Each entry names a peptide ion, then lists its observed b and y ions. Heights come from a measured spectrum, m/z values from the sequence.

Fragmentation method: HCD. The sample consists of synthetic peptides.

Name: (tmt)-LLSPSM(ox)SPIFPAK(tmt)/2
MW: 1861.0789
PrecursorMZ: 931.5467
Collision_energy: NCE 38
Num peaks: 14
343.2543 62 b1
376.2757 36 y1
447.3128 5 y2
456.3383 47 b2
543.3704 48 b3
544.3656 100 y3
691.4340 27 y4
727.4551 7 b5
804.5181 1 y5
874.4905 2 b6
901.5709 17 y6
961.5226 3 b7
988.6029 4 y7
1319.7230 1 y10

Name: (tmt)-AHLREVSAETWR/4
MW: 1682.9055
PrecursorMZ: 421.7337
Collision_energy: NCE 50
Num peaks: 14
175.1190 100 y1
219.6367 19 b2++
236.4886 14 b4+++
276.1788 3 b3++
301.2073 62 b1
354.2293 49 b4++
361.1983 32 y2
418.7506 19 b5++
438.2662 81 b2
462.2459 26 y3
468.2849 3 b6++
511.8009 3 b7++
551.3503 19 b3
591.2885 6 y4

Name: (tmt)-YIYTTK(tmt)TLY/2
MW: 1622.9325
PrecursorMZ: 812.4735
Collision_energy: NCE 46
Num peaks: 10
393.2336 100 b1
506.3176 47 b2
614.8707 3 b6++
669.3809 22 b3
753.4708 5 y4
770.4286 12 b4
854.5185 4 y5
871.4763 3 b5
955.5662 4 y6
1118.6295 2 y7

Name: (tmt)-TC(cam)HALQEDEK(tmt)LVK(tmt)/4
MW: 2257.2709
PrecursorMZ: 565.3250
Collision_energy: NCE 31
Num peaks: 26
314.6573 79 b3++
331.2179 1 b1
350.1759 100 b4++
376.2757 16 y1
406.7180 31 b5++
470.7473 21 b6++
473.3467 8 y4++
475.3441 10 y2
482.9571 2 y8+++
491.2485 10 b2
520.6518 2 y9+++
535.2686 9 b7++
537.8680 24 y5++
544.3309 3 y10+++
557.6239 7 b10+++
588.4282 7 y3
592.7820 8 b8++
595.3815 31 y6++
628.3074 21 b3
657.3033 2 b9++
659.9028 58 y7++
699.3445 13 b4
723.9321 83 y8++
780.4741 59 y9++
812.4286 8 b5
815.9926 14 y10++

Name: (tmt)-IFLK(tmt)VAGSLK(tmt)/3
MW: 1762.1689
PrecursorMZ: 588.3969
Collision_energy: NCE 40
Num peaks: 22
343.2543 52 b1
376.2757 40 y1
480.8360 40 b4++
489.3598 8 y2
490.3227 17 b2
530.3702 12 b5++
565.8887 9 b6++
580.8920 8 y7++
594.3995 9 b7++
603.4067 11 b3
633.4133 24 y4
637.4340 9 y8++
637.9155 13 b8++
694.4575 3 b9++
704.4504 36 y5
710.9683 26 y9++
803.5188 100 y6
960.6647 5 b4
1059.7330 1 b5
1130.7701 2 b6
1160.7767 2 y7
1274.8236 1 b8

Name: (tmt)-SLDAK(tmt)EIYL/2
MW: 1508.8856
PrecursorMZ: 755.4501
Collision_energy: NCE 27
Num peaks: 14
295.1652 3 y2
317.2022 8 b1
430.2863 6 b2
487.3078 8 b5++
545.3132 45 b3
551.8290 37 b6++
608.3711 100 b7++
616.3503 2 b4
689.9028 81 b8++
894.5498 2 y5
965.5869 28 y6
1080.6139 4 y7
1193.6979 4 y8
1215.7349 1 b7

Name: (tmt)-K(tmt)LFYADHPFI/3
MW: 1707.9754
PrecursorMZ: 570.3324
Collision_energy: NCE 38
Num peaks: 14
279.1703 9 y2
294.2177 2 b1++
350.7597 3 b2++
376.2231 8 y3
424.2939 5 b3++
505.8256 5 b4++
513.2820 4 y4
541.3442 5 b5++
587.4281 2 b1
598.8576 100 b6++
667.3871 18 b7++
700.5121 1 b2
847.5806 1 b3
1196.7080 7 b6

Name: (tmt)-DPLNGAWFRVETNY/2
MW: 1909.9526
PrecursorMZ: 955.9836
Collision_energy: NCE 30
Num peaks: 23
296.1241 3 y2
345.1971 100 b1
397.1718 1 y3
442.2499 3 b2
555.3340 6 b3
643.8458 7 b9++
669.3769 6 b4
693.3800 2 b10++
726.3984 2 b5
757.9013 11 b11++
781.3839 2 y6
783.8886 3 y13++
797.4355 8 b6
808.4252 3 b12++
865.4466 11 b13++
928.4523 3 y7
983.5148 6 b7
1114.5316 4 y8
1130.5833 2 b8
1185.5687 2 y9
1242.5902 16 y10
1356.6332 4 y11
1566.7699 29 y13

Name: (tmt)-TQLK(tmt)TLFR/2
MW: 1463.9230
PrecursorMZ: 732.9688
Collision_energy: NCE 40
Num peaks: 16
175.1190 100 y1
322.1874 13 y2
331.2179 50 b1
435.2714 14 y3
459.2765 84 b2
465.3128 11 b4++
515.8367 19 b5++
536.3191 11 y4
567.8635 3 y7++
572.3605 48 b3
645.9129 5 b7++
893.5770 8 y5
929.6184 11 b4
1006.6611 9 y6
1030.6661 5 b5
1134.7196 17 y7

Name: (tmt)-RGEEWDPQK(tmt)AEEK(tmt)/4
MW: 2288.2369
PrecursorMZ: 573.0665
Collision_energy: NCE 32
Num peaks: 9
351.1926 2 b4++
429.9273 2 y7+++
501.7458 27 b6++
531.8316 1 y5++
573.3102 100 y10+++
644.3873 25 y7++
705.3980 1 y4
794.9404 1 y9++
1002.4843 2 b6

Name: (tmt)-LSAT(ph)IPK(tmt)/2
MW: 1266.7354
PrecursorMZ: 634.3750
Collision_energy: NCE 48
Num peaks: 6
343.2543 36 b1
376.2757 32 y1
430.2863 29 b2
473.3285 100 y2
501.3234 13 b3
586.4125 4 y3

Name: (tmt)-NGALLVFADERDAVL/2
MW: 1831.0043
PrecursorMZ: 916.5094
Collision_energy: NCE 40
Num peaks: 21
231.1703 9 y2
302.2074 3 y3
344.2131 28 b1
401.2346 34 b2
472.2717 74 b3
573.3355 26 y5
585.3558 86 b4
698.4398 84 b5
702.3781 100 y6
708.3959 3 b11++
765.9093 16 b12++
797.5082 46 b6
817.4050 6 y7
850.9621 3 b14++
944.5767 9 b7
1015.6138 4 b8
1035.5105 11 y9
1130.6407 11 b9
1134.5790 10 y10
1247.6631 8 y11
1488.8057 5 y14

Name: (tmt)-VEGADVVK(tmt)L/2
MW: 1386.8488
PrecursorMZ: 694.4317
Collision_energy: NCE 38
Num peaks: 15
329.2386 61 b1
458.2812 48 b2
489.3598 55 y2
515.3027 15 b3
586.3398 14 b4
588.4282 30 y3
628.8843 59 b8++
687.4966 52 y4
701.3668 100 b5
800.4351 41 b6
802.5236 12 y5
873.5607 4 y6
899.5035 37 b7
930.5822 26 y7
1059.6248 32 y8